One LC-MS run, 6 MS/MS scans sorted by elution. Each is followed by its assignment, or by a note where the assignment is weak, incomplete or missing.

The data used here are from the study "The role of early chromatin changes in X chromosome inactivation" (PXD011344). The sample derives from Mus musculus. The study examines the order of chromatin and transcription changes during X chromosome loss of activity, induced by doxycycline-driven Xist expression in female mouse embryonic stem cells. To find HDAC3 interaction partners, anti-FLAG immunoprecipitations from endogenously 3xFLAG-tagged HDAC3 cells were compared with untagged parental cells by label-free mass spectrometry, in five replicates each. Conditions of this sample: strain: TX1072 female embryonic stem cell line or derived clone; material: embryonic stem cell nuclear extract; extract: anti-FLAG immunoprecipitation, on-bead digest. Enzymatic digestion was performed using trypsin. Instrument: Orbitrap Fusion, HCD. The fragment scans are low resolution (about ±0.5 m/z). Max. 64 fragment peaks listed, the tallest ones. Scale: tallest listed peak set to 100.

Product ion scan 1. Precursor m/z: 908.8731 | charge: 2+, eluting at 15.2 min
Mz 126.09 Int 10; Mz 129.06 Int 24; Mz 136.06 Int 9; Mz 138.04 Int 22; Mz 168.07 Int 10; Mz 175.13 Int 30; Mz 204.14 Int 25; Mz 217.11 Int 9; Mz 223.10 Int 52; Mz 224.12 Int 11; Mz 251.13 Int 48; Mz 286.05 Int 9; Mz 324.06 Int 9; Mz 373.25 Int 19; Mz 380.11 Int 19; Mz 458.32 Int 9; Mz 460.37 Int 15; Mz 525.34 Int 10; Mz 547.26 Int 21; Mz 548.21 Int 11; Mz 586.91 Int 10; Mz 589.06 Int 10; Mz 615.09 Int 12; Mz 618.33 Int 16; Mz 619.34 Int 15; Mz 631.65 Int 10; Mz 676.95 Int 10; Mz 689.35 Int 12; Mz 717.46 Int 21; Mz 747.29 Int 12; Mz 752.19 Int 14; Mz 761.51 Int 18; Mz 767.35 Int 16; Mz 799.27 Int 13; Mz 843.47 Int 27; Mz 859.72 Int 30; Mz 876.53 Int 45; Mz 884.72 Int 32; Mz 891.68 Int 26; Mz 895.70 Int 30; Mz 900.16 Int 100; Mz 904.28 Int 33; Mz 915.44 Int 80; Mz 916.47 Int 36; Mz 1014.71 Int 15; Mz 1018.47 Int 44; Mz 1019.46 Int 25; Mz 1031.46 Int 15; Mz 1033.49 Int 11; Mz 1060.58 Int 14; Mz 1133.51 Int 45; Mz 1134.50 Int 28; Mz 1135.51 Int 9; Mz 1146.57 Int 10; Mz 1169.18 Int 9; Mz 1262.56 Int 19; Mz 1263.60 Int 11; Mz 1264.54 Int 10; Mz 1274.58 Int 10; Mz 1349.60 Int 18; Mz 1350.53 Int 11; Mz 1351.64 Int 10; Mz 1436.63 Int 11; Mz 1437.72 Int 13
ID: SYESSEDCPEAASSPTR via the M+1 peak, 99%
Modified residues: none | Matched intensity: 43% | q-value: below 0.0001 | Neutral mass: 1815.732 Da (M+1 peak)
Explained peaks:
Mz 126.09 Int 10 ?; Mz 129.06 Int 24 ?; Mz 136.06 Int 9 immonium Y; Mz 138.04 Int 22 ?; Mz 168.07 Int 10 ?; Mz 175.13 Int 30 y1; Mz 204.14 Int 25 ?; Mz 217.11 Int 9 ?; Mz 223.10 Int 52 a2; Mz 224.12 Int 11 ?; Mz 251.13 Int 48 b2; Mz 286.05 Int 9 ?; Mz 324.06 Int 9 ?; Mz 373.25 Int 19 y3; Mz 380.11 Int 19 b3; Mz 458.32 Int 9 y9^2+; Mz 460.37 Int 15 y4; Mz 525.34 Int 10 ?; Mz 547.26 Int 21 y5; Mz 548.21 Int 11 ?; Mz 586.91 Int 10 ?; Mz 589.06 Int 10 ?; Mz 615.09 Int 12 ?; Mz 618.33 Int 16 y6; Mz 619.34 Int 15 ?; Mz 631.65 Int 10 ?; Mz 676.95 Int 10 ?; Mz 689.35 Int 12 y7; Mz 717.46 Int 21 ?; Mz 747.29 Int 12 ?; Mz 752.19 Int 14 ?; Mz 761.51 Int 18 ?; Mz 767.35 Int 16 ?; Mz 799.27 Int 13 ?; Mz 843.47 Int 27 ?; Mz 859.72 Int 30 ?; Mz 876.53 Int 45 ?; Mz 884.72 Int 32 ?; Mz 891.68 Int 26 ?; Mz 895.70 Int 30 ?; Mz 900.16 Int 100 ?; Mz 904.28 Int 33 ?; Mz 915.44 Int 80 y9; Mz 916.47 Int 36 y9 13C; Mz 1014.71 Int 15 ?; Mz 1018.47 Int 44 y10; Mz 1019.46 Int 25 y10 13C; Mz 1031.46 Int 15 ?; Mz 1033.49 Int 11 ?; Mz 1060.58 Int 14 ?; Mz 1133.51 Int 45 y11; Mz 1134.50 Int 28 y11 13C; Mz 1135.51 Int 9 ?; Mz 1146.57 Int 10 ?; Mz 1169.18 Int 9 ?; Mz 1262.56 Int 19 y12; Mz 1263.60 Int 11 y12 13C; Mz 1264.54 Int 10 ?; Mz 1274.58 Int 10 ?; Mz 1349.60 Int 18 y13; Mz 1350.53 Int 11 y13 13C; Mz 1351.64 Int 10 ?; Mz 1436.63 Int 11 y14; Mz 1437.72 Int 13 ?

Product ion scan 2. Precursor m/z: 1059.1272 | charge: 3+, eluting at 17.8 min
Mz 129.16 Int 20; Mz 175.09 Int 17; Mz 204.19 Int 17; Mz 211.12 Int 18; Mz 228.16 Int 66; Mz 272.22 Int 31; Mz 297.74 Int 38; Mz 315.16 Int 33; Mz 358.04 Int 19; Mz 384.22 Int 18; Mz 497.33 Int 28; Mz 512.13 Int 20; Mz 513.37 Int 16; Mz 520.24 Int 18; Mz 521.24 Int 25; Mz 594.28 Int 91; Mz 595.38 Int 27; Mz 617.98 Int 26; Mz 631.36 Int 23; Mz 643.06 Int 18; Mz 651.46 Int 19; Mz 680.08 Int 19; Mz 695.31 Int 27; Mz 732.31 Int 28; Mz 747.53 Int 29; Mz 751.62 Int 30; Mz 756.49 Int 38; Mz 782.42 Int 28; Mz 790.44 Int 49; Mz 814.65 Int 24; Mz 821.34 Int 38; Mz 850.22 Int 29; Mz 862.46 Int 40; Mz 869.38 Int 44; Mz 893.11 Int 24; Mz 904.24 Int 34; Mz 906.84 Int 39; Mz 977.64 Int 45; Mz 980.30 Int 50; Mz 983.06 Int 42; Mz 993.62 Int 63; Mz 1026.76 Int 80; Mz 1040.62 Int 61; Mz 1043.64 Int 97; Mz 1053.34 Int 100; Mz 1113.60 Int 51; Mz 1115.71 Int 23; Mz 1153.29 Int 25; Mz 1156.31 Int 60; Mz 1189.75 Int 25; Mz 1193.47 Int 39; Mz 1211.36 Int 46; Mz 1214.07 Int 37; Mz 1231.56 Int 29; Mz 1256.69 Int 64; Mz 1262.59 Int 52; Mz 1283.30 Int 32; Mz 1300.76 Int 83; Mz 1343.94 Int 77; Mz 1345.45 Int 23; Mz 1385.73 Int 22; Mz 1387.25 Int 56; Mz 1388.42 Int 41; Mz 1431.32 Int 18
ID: LNSSSSSSNSSNEREDFDSTSSSSTPPQPR via the M+1 peak, 45%; alternatively LNSSSSSSN[+0.9840]SSNEREDFDSTSSSSTPPQPR, 25%; alternatively LNSSSSSSNSSN[+0.9840]EREDFDSTSSSSTPPQPR, 15%
Neutral mass: 3174.360 Da (M+1 peak)
Explained peaks (first sequence):
Mz 129.16 Int 20 ?; Mz 175.09 Int 17 y1; Mz 204.19 Int 17 ?; Mz 211.12 Int 18 b2-NH3; Mz 228.16 Int 66 b2; Mz 272.22 Int 31 y2; Mz 297.74 Int 38 y5^2+; Mz 315.16 Int 33 b3; Mz 358.04 Int 19 ?; Mz 384.22 Int 18 b4-H2O; Mz 497.33 Int 28 y4; Mz 512.13 Int 20 ?; Mz 513.37 Int 16 ?; Mz 520.24 Int 18 ?; Mz 521.24 Int 25 ?; Mz 594.28 Int 91 y5; Mz 595.38 Int 27 y5 13C; Mz 617.98 Int 26 ?; Mz 631.36 Int 23 ?; Mz 643.06 Int 18 ?; Mz 651.46 Int 19 ?; Mz 680.08 Int 19 ?; Mz 695.31 Int 27 y6; Mz 732.31 Int 28 b8-H2O; Mz 747.53 Int 29 y14^2+; Mz 751.62 Int 30 ?; Mz 756.49 Int 38 ?; Mz 782.42 Int 28 y7; Mz 790.44 Int 49 ?; Mz 814.65 Int 24 ?; Mz 821.34 Int 38 ?; Mz 850.22 Int 29 ?; Mz 862.46 Int 40 ?; Mz 869.38 Int 44 y8 or y16^2+; Mz 893.11 Int 24 ?; Mz 904.24 Int 34 ?; Mz 906.84 Int 39 ?; Mz 977.64 Int 45 ?; Mz 980.30 Int 50 ?; Mz 983.06 Int 42 ?; Mz 993.62 Int 63 ?; Mz 1026.76 Int 80 ?; Mz 1040.62 Int 61 ?; Mz 1043.64 Int 97 y10; Mz 1053.34 Int 100 ?; Mz 1113.60 Int 51 ?; Mz 1115.71 Int 23 ?; Mz 1153.29 Int 25 b22^2+; Mz 1156.31 Int 60 y21^2+; Mz 1189.75 Int 25 ?; Mz 1193.47 Int 39 ?; Mz 1211.36 Int 46 ?; Mz 1214.07 Int 37 ?; Mz 1231.56 Int 29 y12; Mz 1256.69 Int 64 y23^2+; Mz 1262.59 Int 52 ?; Mz 1283.30 Int 32 ?; Mz 1300.76 Int 83 ?; Mz 1343.94 Int 77 y25^2+; Mz 1345.45 Int 23 ?; Mz 1385.73 Int 22 ?; Mz 1387.25 Int 56 y26^2+; Mz 1388.42 Int 41 ?; Mz 1431.32 Int 18 ?

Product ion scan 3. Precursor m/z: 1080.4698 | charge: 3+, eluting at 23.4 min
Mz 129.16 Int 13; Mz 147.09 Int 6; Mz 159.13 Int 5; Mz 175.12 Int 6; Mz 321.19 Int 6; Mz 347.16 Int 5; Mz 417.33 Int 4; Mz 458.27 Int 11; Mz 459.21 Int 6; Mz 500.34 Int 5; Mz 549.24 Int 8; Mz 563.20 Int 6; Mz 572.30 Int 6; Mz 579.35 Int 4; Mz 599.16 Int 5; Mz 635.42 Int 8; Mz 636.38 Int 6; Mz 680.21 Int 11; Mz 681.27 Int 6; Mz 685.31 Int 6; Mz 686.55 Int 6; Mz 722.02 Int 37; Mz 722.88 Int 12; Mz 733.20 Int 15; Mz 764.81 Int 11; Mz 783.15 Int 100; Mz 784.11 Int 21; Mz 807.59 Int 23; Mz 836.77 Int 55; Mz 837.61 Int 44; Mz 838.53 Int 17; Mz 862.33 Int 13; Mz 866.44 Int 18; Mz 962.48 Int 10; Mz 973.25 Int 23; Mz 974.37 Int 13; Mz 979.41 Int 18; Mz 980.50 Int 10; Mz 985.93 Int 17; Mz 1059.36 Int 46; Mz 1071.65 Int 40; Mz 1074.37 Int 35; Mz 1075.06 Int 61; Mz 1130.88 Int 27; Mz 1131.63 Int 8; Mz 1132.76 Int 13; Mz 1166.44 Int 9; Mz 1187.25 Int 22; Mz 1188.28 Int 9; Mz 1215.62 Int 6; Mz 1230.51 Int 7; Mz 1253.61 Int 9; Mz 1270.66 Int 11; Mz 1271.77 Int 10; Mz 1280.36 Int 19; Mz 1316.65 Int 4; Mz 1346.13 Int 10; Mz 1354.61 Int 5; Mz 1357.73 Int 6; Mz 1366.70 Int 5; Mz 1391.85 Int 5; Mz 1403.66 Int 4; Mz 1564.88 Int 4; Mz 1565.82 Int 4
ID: KCDSDMWINQSSSVESSTSSQEHLNHSSK via the M+1 peak, 35%; alternatively KCDSDMWINQ[+0.9840]SSSVESSTSSQEHLNHSSK, 30%; alternatively KCDSDMWIN[+0.9840]QSSSVESSTSSQEHLNHSSK, 20%
Neutral mass: 3238.388 Da (M+1 peak)
Explained peaks (first sequence):
Mz 129.16 Int 13 y1-H2O; Mz 147.09 Int 6 y1; Mz 159.13 Int 5 immonium W; Mz 175.12 Int 6 ?; Mz 321.19 Int 6 y3; Mz 347.16 Int 5 b3; Mz 417.33 Int 4 ?; Mz 458.27 Int 11 y4; Mz 459.21 Int 6 ?; Mz 500.34 Int 5 ?; Mz 549.24 Int 8 b5; Mz 563.20 Int 6 ?; Mz 572.30 Int 6 y5; Mz 579.35 Int 4 ?; Mz 599.16 Int 5 ?; Mz 635.42 Int 8 ?; Mz 636.38 Int 6 ?; Mz 680.21 Int 11 b6; Mz 681.27 Int 6 b6 13C; Mz 685.31 Int 6 y6; Mz 686.55 Int 6 ?; Mz 722.02 Int 37 ?; Mz 722.88 Int 12 ?; Mz 733.20 Int 15 ?; Mz 764.81 Int 11 y14^2+; Mz 783.15 Int 100 ?; Mz 784.11 Int 21 ?; Mz 807.59 Int 23 ?; Mz 836.77 Int 55 ?; Mz 837.61 Int 44 ?; Mz 838.53 Int 17 ?; Mz 862.33 Int 13 ?; Mz 866.44 Int 18 b7; Mz 962.48 Int 10 b8-NH3; Mz 973.25 Int 23 ?; Mz 974.37 Int 13 ?; Mz 979.41 Int 18 b8; Mz 980.50 Int 10 b8 13C; Mz 985.93 Int 17 ?; Mz 1059.36 Int 46 ?; Mz 1071.65 Int 40 b20-H2O^2+; Mz 1074.37 Int 35 parent-H2O^3+; Mz 1075.06 Int 61 ?; Mz 1130.88 Int 27 y21^2+; Mz 1131.63 Int 8 ?; Mz 1132.76 Int 13 ?; Mz 1166.44 Int 9 y10; Mz 1187.25 Int 22 y22^2+; Mz 1188.28 Int 9 ?; Mz 1215.62 Int 6 ?; Mz 1230.51 Int 7 ?; Mz 1253.61 Int 9 y11; Mz 1270.66 Int 11 ?; Mz 1271.77 Int 10 ?; Mz 1280.36 Int 19 y23^2+; Mz 1316.65 Int 4 ?; Mz 1346.13 Int 10 ?; Mz 1354.61 Int 5 y12; Mz 1357.73 Int 6 ?; Mz 1366.70 Int 5 ?; Mz 1391.85 Int 5 ?; Mz 1403.66 Int 4 ?; Mz 1564.88 Int 4 ?; Mz 1565.82 Int 4 ?

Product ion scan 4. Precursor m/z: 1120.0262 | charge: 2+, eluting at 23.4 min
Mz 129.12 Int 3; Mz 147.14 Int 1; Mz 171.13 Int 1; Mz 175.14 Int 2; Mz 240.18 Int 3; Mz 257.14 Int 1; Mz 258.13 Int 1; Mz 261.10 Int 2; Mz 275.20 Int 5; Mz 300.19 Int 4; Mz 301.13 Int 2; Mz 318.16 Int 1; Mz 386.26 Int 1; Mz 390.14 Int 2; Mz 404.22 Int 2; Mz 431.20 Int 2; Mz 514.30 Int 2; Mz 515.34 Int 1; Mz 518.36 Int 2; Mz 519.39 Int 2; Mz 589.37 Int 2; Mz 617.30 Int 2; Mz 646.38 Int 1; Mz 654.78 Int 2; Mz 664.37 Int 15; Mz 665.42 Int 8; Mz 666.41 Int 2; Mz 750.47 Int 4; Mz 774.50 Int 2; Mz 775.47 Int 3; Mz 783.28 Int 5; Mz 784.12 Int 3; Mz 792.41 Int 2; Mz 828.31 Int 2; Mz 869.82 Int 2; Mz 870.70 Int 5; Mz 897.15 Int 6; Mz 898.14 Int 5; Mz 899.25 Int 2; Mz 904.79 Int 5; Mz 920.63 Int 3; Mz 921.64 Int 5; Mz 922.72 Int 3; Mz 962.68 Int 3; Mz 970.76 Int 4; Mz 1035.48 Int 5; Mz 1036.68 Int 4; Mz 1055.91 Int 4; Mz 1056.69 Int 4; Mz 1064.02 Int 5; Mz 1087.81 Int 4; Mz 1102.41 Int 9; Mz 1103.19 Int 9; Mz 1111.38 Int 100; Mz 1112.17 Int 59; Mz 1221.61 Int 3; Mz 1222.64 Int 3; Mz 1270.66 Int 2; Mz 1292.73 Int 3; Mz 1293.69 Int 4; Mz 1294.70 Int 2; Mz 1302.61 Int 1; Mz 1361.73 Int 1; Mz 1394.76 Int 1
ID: LGEMWNNTAADDKQPYEKK via the M+1 peak, 55%; alternatively LGEMWNN[+0.9840]TAADDKQPYEKK, 5%; alternatively LGEMWN[+0.9840]NTAADDKQPYEKK, 5%
Neutral mass: 2238.038 Da (M+1 peak)
Explained peaks (first sequence):
Mz 129.12 Int 3 y1-H2O; Mz 147.14 Int 1 y1; Mz 171.13 Int 1 ?; Mz 175.14 Int 2 ?; Mz 240.18 Int 3 ?; Mz 257.14 Int 1 ?; Mz 258.13 Int 1 ?; Mz 261.10 Int 2 ?; Mz 275.20 Int 5 y2; Mz 300.19 Int 4 b3; Mz 301.13 Int 2 ?; Mz 318.16 Int 1 ?; Mz 386.26 Int 1 ?; Mz 390.14 Int 2 ?; Mz 404.22 Int 2 y3; Mz 431.20 Int 2 b4; Mz 514.30 Int 2 ?; Mz 515.34 Int 1 ?; Mz 518.36 Int 2 ?; Mz 519.39 Int 2 ?; Mz 589.37 Int 2 ?; Mz 617.30 Int 2 ?; Mz 646.38 Int 1 ?; Mz 654.78 Int 2 ?; Mz 664.37 Int 15 y5; Mz 665.42 Int 8 y5 13C; Mz 666.41 Int 2 ?; Mz 750.47 Int 4 ?; Mz 774.50 Int 2 y6-H2O; Mz 775.47 Int 3 y6-NH3; Mz 783.28 Int 5 ?; Mz 784.12 Int 3 ?; Mz 792.41 Int 2 y6; Mz 828.31 Int 2 ?; Mz 869.82 Int 2 ?; Mz 870.70 Int 5 ?; Mz 897.15 Int 6 ?; Mz 898.14 Int 5 ?; Mz 899.25 Int 2 ?; Mz 904.79 Int 5 ?; Mz 920.63 Int 3 y7; Mz 921.64 Int 5 ?; Mz 922.72 Int 3 ?; Mz 962.68 Int 3 ?; Mz 970.76 Int 4 ?; Mz 1035.48 Int 5 y8; Mz 1036.68 Int 4 ?; Mz 1055.91 Int 4 ?; Mz 1056.69 Int 4 ?; Mz 1064.02 Int 5 ?; Mz 1087.81 Int 4 ?; Mz 1102.41 Int 9 ?; Mz 1103.19 Int 9 ?; Mz 1111.38 Int 100 parent-NH3^2+; Mz 1112.17 Int 59 ?; Mz 1221.61 Int 3 y10; Mz 1222.64 Int 3 ?; Mz 1270.66 Int 2 ?; Mz 1292.73 Int 3 y11; Mz 1293.69 Int 4 ?; Mz 1294.70 Int 2 ?; Mz 1302.61 Int 1 ?; Mz 1361.73 Int 1 ?; Mz 1394.76 Int 1 ?

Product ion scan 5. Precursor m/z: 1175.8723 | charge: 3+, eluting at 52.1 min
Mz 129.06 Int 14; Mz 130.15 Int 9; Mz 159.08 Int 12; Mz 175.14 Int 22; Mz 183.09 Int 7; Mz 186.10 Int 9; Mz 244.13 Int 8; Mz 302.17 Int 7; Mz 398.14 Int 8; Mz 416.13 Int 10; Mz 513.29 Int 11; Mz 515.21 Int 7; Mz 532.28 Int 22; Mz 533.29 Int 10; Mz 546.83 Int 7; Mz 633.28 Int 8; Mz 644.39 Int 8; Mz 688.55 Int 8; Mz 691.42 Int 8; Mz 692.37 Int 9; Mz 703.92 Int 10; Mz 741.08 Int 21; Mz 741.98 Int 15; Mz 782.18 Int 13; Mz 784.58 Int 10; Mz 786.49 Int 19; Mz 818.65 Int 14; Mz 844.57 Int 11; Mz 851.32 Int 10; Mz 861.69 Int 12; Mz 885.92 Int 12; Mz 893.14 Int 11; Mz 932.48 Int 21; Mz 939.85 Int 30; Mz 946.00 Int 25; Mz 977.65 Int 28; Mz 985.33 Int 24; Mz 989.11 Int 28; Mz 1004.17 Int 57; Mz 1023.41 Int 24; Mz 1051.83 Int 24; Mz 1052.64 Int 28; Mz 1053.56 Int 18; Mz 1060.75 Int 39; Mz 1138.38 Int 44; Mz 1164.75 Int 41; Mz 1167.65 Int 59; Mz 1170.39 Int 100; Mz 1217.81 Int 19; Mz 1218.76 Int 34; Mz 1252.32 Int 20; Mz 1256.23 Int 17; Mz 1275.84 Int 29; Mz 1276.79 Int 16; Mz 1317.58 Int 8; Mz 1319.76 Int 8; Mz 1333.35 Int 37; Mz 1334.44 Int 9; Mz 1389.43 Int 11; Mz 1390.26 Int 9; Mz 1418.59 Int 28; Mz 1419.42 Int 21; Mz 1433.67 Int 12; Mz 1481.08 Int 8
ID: LSENNCSLDDWEIGAGHLSSSAFN[+0.9840]SEKNESKR, 80%
Neutral mass: 3524.595 Da
Explained peaks:
Mz 129.06 Int 14 ?; Mz 130.15 Int 9 ?; Mz 159.08 Int 12 immonium W; Mz 175.14 Int 22 y1; Mz 183.09 Int 7 b2-H2O; Mz 186.10 Int 9 ?; Mz 244.13 Int 8 ?; Mz 302.17 Int 7 a3; Mz 398.14 Int 8 ?; Mz 416.13 Int 10 a4; Mz 513.29 Int 11 ?; Mz 515.21 Int 7 ?; Mz 532.28 Int 22 ?; Mz 533.29 Int 10 ?; Mz 546.83 Int 7 y9^2+; Mz 633.28 Int 8 y5; Mz 644.39 Int 8 ?; Mz 688.55 Int 8 ?; Mz 691.42 Int 8 ?; Mz 692.37 Int 9 ?; Mz 703.92 Int 10 b12^2+; Mz 741.08 Int 21 ?; Mz 741.98 Int 15 ?; Mz 782.18 Int 13 ?; Mz 784.58 Int 10 ?; Mz 786.49 Int 19 y14^2+; Mz 818.65 Int 14 ?; Mz 844.57 Int 11 ?; Mz 851.32 Int 10 ?; Mz 861.69 Int 12 ?; Mz 885.92 Int 12 ?; Mz 893.14 Int 11 ?; Mz 932.48 Int 21 ?; Mz 939.85 Int 30 y17^2+; Mz 946.00 Int 25 ?; Mz 977.65 Int 28 y8; Mz 985.33 Int 24 ?; Mz 989.11 Int 28 ?; Mz 1004.17 Int 57 y19^2+; Mz 1023.41 Int 24 ?; Mz 1051.83 Int 24 ?; Mz 1052.64 Int 28 ?; Mz 1053.56 Int 18 ?; Mz 1060.75 Int 39 y20^2+; Mz 1138.38 Int 44 y31^3+; Mz 1164.75 Int 41 ?; Mz 1167.65 Int 59 ?; Mz 1170.39 Int 100 ?; Mz 1217.81 Int 19 b23^2+; Mz 1218.76 Int 34 ?; Mz 1252.32 Int 20 ?; Mz 1256.23 Int 17 ?; Mz 1275.84 Int 29 y23^2+; Mz 1276.79 Int 16 ?; Mz 1317.58 Int 8 ?; Mz 1319.76 Int 8 ?; Mz 1333.35 Int 37 y24^2+; Mz 1334.44 Int 9 ?; Mz 1389.43 Int 11 b12-NH3 or y25^2+; Mz 1390.26 Int 9 ?; Mz 1418.59 Int 28 ?; Mz 1419.42 Int 21 ?; Mz 1433.67 Int 12 ?; Mz 1481.08 Int 8 ?

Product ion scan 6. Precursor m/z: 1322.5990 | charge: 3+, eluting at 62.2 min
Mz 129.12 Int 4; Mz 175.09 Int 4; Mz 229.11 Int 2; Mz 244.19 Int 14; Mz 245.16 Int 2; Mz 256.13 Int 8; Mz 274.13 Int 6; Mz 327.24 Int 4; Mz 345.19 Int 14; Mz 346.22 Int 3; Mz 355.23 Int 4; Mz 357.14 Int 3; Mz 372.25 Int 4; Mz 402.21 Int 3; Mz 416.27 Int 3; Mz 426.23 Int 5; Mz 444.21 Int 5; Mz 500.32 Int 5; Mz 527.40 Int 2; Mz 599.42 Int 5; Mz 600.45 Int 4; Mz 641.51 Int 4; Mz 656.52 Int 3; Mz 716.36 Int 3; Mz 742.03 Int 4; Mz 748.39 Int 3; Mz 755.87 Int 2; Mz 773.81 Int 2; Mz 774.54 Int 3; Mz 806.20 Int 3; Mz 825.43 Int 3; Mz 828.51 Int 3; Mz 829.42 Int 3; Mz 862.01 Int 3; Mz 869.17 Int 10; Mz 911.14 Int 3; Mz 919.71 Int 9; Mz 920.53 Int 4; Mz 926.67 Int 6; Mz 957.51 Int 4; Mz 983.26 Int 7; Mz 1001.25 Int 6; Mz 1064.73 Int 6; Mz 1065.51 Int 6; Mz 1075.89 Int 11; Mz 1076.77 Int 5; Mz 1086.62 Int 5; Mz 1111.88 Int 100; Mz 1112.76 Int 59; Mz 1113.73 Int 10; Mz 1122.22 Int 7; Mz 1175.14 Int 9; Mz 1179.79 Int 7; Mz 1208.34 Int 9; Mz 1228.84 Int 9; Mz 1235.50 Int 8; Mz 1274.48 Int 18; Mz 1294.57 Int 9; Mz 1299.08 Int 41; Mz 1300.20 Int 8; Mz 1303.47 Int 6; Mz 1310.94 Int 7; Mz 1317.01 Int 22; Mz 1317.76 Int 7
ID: SSVAVTNGGVEHDLDQIDYIDSCTTEEEENDVKQPK via the M+1 peak, 65%; alternatively SSVAVTN[+0.9840]GGVEHDLDQIDYIDSCTTEEEENDVKQPK, 15%
Neutral mass: 3964.775 Da (M+1 peak)
Explained peaks (first sequence):
Mz 129.12 Int 4 y1-H2O; Mz 175.09 Int 4 b2; Mz 229.11 Int 2 ?; Mz 244.19 Int 14 y2; Mz 245.16 Int 2 ?; Mz 256.13 Int 8 b3-H2O; Mz 274.13 Int 6 b3; Mz 327.24 Int 4 b4-H2O; Mz 345.19 Int 14 b4; Mz 346.22 Int 3 ?; Mz 355.23 Int 4 y3-NH3; Mz 357.14 Int 3 ?; Mz 372.25 Int 4 y3; Mz 402.21 Int 3 ?; Mz 416.27 Int 3 ?; Mz 426.23 Int 5 b5-H2O; Mz 444.21 Int 5 b5; Mz 500.32 Int 5 y4; Mz 527.40 Int 2 ?; Mz 599.42 Int 5 y5; Mz 600.45 Int 4 ?; Mz 641.51 Int 4 ?; Mz 656.52 Int 3 ?; Mz 716.36 Int 3 b8; Mz 742.03 Int 4 ?; Mz 748.39 Int 3 ?; Mz 755.87 Int 2 ?; Mz 773.81 Int 2 ?; Mz 774.54 Int 3 ?; Mz 806.20 Int 3 ?; Mz 825.43 Int 3 y14^2+; Mz 828.51 Int 3 y7; Mz 829.42 Int 3 ?; Mz 862.01 Int 3 b17^2+; Mz 869.17 Int 10 y15^2+; Mz 911.14 Int 3 ?; Mz 919.71 Int 9 b18^2+; Mz 920.53 Int 4 ?; Mz 926.67 Int 6 ?; Mz 957.51 Int 4 y8; Mz 983.26 Int 7 ?; Mz 1001.25 Int 6 ?; Mz 1064.73 Int 6 ?; Mz 1065.51 Int 6 ?; Mz 1075.89 Int 11 ?; Mz 1076.77 Int 5 ?; Mz 1086.62 Int 5 y9; Mz 1111.88 Int 100 ?; Mz 1112.76 Int 59 ?; Mz 1113.73 Int 10 ?; Mz 1122.22 Int 7 y19^2+; Mz 1175.14 Int 9 ?; Mz 1179.79 Int 7 ?; Mz 1208.34 Int 9 ?; Mz 1228.84 Int 9 ?; Mz 1235.50 Int 8 b13-H2O or b34-H2O^3+; Mz 1274.48 Int 18 ?; Mz 1294.57 Int 9 ?; Mz 1299.08 Int 41 ?; Mz 1300.20 Int 8 ?; Mz 1303.47 Int 6 ?; Mz 1310.94 Int 7 ?; Mz 1317.01 Int 22 ?; Mz 1317.76 Int 7 ?